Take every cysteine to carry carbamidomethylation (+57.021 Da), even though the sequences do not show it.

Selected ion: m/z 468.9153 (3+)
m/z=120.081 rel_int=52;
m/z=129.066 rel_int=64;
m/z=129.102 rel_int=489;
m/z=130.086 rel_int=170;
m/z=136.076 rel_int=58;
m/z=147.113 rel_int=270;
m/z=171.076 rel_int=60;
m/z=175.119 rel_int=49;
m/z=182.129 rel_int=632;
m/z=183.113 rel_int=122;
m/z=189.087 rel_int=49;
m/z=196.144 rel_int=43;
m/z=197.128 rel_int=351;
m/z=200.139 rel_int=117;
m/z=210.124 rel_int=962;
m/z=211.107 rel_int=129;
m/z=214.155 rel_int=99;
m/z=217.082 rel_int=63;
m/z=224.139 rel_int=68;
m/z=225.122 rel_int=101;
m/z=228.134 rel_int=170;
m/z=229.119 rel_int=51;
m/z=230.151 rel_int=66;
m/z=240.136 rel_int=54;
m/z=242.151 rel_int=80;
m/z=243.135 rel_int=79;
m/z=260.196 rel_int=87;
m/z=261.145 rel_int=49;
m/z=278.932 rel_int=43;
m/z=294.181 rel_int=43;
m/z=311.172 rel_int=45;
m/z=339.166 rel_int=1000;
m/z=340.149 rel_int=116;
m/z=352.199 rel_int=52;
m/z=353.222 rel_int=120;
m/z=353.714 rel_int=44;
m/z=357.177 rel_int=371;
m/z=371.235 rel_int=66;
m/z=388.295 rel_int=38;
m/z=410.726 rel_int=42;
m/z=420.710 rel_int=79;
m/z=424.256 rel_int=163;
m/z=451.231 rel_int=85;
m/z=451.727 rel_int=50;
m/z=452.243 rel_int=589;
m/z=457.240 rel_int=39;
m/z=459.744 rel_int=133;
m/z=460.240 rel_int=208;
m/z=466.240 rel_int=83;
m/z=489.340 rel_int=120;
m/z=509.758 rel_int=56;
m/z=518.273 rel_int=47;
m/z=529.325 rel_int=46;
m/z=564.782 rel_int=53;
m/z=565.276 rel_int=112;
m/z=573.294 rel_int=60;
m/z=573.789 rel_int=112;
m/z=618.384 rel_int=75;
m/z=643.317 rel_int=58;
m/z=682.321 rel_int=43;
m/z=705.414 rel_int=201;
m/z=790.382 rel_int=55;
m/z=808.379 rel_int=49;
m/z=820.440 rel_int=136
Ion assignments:
| m/z | ion |
|---|---|
| 452.243 | y8-H2O^2+ |
| 129.102 | y1-H2O |
| 147.113 | y1 |
| 705.414 | y6 |
| 130.086 | y1-NH3 |
| 820.440 | y7 |
| 489.340 | y4 |
| 573.789 | y10-NH3^2+ |
| 225.122 | b2-NH3 |
| 214.155 | a2 |
| 260.196 | y2 |
| 466.240 | b4-H2O |
| 242.151 | b2 |
| 618.384 | y5 |
| 224.139 | b2-H2O |
| 573.294 | y10-H2O^2+ |
| 509.758 | y9-NH3^2+ |
| 352.199 | b3-H2O |
| 518.273 | y9^2+ |
| 682.321 | b6-H2O |
| 410.726 | y7^2+ |
| 457.240 | int LQNT |
| 388.295 | y3 |
ID: QLQNTDSETKIK (confidence 99%)
Modified residues: none
Formula: C58H101N17O23
Theoretical neutral mass: 1403.7256 Da
Precursor mass error: -1.1 ppm
Share of listed intensity explained: 33%
Backbone bonds with an ion: 9 of 11
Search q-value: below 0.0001
Protein match: B30.2/SPRY domain-containing protein (si:ch211-14a17.10, A0A8P4GA14)
Organism: Dicentrarchus labrax
Measured neutral mass: 1403.724 Da

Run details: Material from Dicentrarchus labrax was analysed. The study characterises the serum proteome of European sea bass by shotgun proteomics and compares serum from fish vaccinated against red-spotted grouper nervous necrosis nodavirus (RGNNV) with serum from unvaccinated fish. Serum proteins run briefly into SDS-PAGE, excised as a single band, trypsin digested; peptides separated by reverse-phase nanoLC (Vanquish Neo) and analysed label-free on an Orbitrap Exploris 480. Protease used: trypsin. Instrument of acquisition: Orbitrap Exploris 480.